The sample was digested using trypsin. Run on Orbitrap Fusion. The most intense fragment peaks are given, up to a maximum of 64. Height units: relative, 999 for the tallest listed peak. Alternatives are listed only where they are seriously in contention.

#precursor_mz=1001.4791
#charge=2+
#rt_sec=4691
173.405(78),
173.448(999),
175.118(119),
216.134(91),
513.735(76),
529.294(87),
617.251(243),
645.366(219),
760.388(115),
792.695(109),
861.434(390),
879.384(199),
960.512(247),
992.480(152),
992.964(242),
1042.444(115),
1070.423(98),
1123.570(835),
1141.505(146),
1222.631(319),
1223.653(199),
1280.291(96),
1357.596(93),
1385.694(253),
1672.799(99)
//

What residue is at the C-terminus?
Arginine, symbol R.

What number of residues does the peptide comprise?
Its length is 18 residues.

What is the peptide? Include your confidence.
SKDGNDYVYVTDNSGVIR
ID confidence: high, 99%
Alternatives: n/a

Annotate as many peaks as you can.
y1 at 175.118, y6 at 645.366, y7 at 760.388, y8 at 861.434, y9 at 960.512, y10 at 1123.570, y11 at 1222.631, y12 at 1385.694, b2 at 216.134, b6 at 617.251, b8 at 879.384, b9 at 1042.444, b10 at 1141.505, b12 at 1357.596, precursor-H2O++ at 992.480, precursor-NH3++ at 992.964

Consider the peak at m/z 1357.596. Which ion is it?
The ion at m/z 1357.596 is b12, corresponding to the first 12 residues (SKDGNDYVYVTD), charge 1+.

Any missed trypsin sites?
The enzyme failed to cut after K2, giving a count of 1.

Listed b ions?
b2, b6, b8, b9, b10 and b12.

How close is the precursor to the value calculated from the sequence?
The error is -0.2 ppm, given a calculated m/z of 1001.4793.